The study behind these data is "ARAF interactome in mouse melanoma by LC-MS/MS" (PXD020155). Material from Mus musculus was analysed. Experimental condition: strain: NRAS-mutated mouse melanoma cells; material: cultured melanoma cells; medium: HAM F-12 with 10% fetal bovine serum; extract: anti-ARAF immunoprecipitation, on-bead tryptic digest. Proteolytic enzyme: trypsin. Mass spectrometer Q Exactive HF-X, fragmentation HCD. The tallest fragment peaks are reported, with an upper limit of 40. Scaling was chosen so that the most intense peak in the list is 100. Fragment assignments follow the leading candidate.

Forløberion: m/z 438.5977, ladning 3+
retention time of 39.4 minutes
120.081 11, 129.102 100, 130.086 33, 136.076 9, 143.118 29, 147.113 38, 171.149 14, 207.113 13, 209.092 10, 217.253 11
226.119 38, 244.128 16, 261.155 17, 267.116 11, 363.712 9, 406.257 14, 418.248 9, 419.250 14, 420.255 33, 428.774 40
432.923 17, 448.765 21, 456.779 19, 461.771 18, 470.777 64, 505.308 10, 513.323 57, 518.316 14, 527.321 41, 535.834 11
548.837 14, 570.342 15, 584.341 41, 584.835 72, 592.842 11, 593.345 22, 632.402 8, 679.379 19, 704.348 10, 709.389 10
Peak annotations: 147.113 is y1, 261.155 is y2, 363.712 is b6^2+, 420.255 is b7^2+, 470.777 is b8^2+, 527.321 is b9^2+, 584.341 is b10^2+, 129.102 is y1-18, 130.086 is y1-17, 244.128 is y2-17, 570.342 is y10-18^2+, 709.389 is b6-17, 461.771 is b8-18^2+, 518.316 is b9-18^2+, 432.923 is p-17^3+
Interpretation: RGGRWLITLNK
P(correct): 99%
Modifications: none | Chemical formula: C59H100N20O14 | Precursor error: -1.2 ppm | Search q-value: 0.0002 | Protein: Eukaryotic translation initiation factor 4E (Eif4e, P63073) | Position in protein: 109-119 | Protein's organism: Mus musculus | Stretches of unproven order: R1-L6